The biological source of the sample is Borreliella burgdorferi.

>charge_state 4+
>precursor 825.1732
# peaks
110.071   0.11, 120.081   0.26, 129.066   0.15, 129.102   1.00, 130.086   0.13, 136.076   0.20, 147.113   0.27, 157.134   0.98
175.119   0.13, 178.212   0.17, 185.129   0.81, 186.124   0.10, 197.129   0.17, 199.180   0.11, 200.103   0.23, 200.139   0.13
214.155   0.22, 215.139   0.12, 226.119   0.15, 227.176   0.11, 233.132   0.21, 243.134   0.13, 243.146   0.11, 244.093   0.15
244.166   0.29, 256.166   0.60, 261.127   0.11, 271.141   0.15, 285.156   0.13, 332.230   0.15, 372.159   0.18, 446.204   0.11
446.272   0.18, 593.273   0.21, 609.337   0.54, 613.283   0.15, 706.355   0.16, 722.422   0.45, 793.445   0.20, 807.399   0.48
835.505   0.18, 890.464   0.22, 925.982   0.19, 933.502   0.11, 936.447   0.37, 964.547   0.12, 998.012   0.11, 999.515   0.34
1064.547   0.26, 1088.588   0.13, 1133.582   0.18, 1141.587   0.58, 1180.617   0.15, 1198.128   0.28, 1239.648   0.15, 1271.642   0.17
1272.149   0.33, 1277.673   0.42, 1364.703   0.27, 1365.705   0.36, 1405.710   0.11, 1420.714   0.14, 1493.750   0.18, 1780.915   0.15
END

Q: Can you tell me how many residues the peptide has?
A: It has 32 residues.

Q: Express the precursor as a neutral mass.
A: M = (m/z − 1.00728) × 4 = 3296.664 Da.

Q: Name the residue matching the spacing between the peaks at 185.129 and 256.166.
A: Spacing 71.037 -> alanine (A), residue mass 71.037.

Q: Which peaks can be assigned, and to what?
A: 129.102 = y1-H2O, 157.134 = a2, 185.129 = b2, 256.166 = b3, 1141.587 = y21^2+, 609.337 = y5, 722.422 = y6, 1277.673 = y11, 1365.705 = y12 13C, 999.515 = y18^2+, 1272.149 = y23^2+ 13C, 1198.128 = y22^2+, 147.113 = y1, 1364.703 = y12, 120.081 = imm. F, 200.103 = int. AAG, 890.464 = y16^2+, 233.132 = int. M[+15.9949]I-CO, 136.076 = imm. Y, 925.982 = y17^2+, 446.272 = y4, 835.505 = y7, 1493.750 = y13, 1271.642 = y23^2+, 332.230 = y3, 244.093 = int. GAD, 129.066 = int. AG, 1239.648 = y23-CH4SO^2+, 271.141 = int. AAGA, 1180.617 = y10, 243.134 = int. EI, 130.086 = y1-NH3, 285.156 = int. IGN, 964.547 = y8, 215.139 = int. EI-CO, 199.180 = int. II-CO, 261.127 = int. M[+15.9949]I, 227.176 = int. II, 186.124 = int. GK

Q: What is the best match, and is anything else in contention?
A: AIAAGADSVM[+15.9949]IGNLFAGTKESPSEEIIYNGKK
How sure: 0.99
Next best: none found

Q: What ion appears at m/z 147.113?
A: The peak at m/z 147.113 is y1: the last residue (K), charge 1+.

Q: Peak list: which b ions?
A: b2 and b3.

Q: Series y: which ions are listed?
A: y1, y3, y4, y5, y6, y7, y8, y10, y11, y12, y13, y16, y17, y18, y21, y22 and y23.